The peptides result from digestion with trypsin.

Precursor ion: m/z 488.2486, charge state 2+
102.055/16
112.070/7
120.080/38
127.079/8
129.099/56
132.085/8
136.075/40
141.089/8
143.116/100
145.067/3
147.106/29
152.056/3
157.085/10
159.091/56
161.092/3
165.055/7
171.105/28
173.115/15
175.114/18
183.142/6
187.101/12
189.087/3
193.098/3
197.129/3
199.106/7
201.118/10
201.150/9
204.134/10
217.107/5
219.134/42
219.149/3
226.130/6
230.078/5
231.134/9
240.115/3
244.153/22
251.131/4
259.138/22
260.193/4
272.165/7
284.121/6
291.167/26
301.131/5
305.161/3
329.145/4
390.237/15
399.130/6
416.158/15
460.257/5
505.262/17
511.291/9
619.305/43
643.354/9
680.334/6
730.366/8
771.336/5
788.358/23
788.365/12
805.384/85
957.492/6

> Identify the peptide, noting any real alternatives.
1. AVWNDVSGK (99%)

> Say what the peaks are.
143.12 a2+, 805.38 y7+, 159.09 imm(W), 619.31 y6+, 291.17 y3+, 788.36 y7-NH3+, 505.26 y5+, 416.16 WND internal, 390.24 y4+, 204.13 y2+, 329.15 NDV internal

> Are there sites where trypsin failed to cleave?
No, none.

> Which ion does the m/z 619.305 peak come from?
The peak at m/z 619.305 comes from y6+, that is, the last 6 residues (NDVSGK), charge 1+.